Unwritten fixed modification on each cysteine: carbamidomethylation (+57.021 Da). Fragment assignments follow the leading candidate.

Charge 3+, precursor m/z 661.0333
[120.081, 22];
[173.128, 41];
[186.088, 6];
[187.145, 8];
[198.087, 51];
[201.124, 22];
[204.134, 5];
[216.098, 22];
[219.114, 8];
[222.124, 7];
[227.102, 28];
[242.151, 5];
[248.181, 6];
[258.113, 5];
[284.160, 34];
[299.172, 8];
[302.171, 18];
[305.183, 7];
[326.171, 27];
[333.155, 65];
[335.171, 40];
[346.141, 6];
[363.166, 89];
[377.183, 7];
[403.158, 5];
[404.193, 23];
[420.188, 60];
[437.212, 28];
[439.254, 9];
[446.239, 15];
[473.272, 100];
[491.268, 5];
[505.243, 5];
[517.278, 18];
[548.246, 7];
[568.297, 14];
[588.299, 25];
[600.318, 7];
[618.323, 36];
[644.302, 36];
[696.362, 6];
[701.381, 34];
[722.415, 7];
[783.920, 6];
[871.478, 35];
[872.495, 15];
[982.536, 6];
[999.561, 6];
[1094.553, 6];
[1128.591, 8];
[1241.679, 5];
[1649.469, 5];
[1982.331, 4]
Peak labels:
204.134: y2 +GK
305.183: y3 +T
473.272: y5 +PA
588.299: y6 +D
701.381: y7 +L
871.478: y9 +GL
1128.591: y11 +EQ
1241.679: y12 +L
783.920: y15++ +PEV
201.124: b2 +SL
302.171: b3 +T
982.536: b9
491.268: y10-H2O++
284.160: b3-H2O
722.415: b7-H2O
173.128: a2
299.172: int(QGL)
326.171: int(PEV)
439.254: int(IPEV)
568.297: int(PEVLE)
Candidate: SLTIPEVLEQGLLDPATGK
Certainty: firm, 99%
Competing matches: none close
Modifications: none | Molecular formula: C88H149N21O30 | Precursor mass error: +0.1 ppm | Matched intensity: 39% | Bonds covered: 12 of 18 | Source protein: Uncharacterized protein LOC113494126 isoform X1 (LOC113494126, A0A7E5VIJ3) | Neutral mass: 1980.078 Da

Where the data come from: The study's record names Spodoptera frugiperda and Trichoplusia ni. Sample details: strain: High Five; material: cells; extract: tryptic peptides, high pH reversed-phase prefractionated; method: MaxQuant Andromeda peak list, HCD FTMS. The digestion used trypsin. These are deconvoluted peaks, so an ion of higher charge, the precursor included, can appear at its 1+ m/z.